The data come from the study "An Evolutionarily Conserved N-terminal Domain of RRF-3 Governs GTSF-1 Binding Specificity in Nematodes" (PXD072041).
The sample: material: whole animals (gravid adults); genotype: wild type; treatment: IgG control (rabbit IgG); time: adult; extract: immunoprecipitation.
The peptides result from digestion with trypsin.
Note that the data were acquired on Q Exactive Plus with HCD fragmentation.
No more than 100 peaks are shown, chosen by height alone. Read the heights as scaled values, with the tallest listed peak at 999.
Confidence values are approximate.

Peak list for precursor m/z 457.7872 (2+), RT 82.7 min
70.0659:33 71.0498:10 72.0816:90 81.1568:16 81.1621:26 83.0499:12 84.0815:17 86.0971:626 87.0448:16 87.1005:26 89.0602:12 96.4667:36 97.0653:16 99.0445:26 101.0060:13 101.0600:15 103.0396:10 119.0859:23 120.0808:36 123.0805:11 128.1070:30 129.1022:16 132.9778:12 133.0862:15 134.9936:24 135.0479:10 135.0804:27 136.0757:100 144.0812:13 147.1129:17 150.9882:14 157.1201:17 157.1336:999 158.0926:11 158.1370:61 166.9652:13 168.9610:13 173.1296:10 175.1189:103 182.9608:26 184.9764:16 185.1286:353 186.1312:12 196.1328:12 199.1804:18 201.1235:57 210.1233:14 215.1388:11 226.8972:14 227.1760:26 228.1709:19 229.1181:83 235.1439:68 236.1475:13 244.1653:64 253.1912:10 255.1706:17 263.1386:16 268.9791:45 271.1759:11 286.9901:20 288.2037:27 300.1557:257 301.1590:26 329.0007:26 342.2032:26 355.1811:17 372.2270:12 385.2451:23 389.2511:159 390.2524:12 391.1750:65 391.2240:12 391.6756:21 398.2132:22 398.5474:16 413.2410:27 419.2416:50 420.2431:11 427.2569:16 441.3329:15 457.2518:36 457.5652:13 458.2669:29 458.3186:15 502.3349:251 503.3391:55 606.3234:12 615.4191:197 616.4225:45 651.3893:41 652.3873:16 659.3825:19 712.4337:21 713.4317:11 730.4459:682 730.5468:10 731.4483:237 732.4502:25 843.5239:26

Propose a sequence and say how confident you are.
ALDLLTLR
Assignment confidence: high, 99%

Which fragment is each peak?
  86.0971 imm L/I
  87.1005 imm L/I M+1
  157.1336 a2
  158.0926 y1-NH3
  158.1370 a2 M+1
  175.1189 y1
  185.1286 b2
  186.1312 b2 M+1
  199.1804 LL-CO internal
  201.1235 LD-CO internal
  215.1388 LT internal
  227.1760 LL internal
  229.1181 LD internal
  271.1759 y2-NH3
  288.2037 y2
  300.1557 b3
  301.1590 b3 M+1
  342.2032 LDL internal
  372.2270 y3-NH3
  385.2451 a4
  389.2511 y3
  390.2524 y3 M+1
  413.2410 b4
  502.3349 y4
  503.3391 y4 M+1
  615.4191 y5
  616.4225 y5 M+1
  712.4337 y6-H2O
  713.4317 y6-H2O M+1
  730.4459 y6
  731.4483 y6 M+1
  732.4502 y6 M+2
  843.5239 y7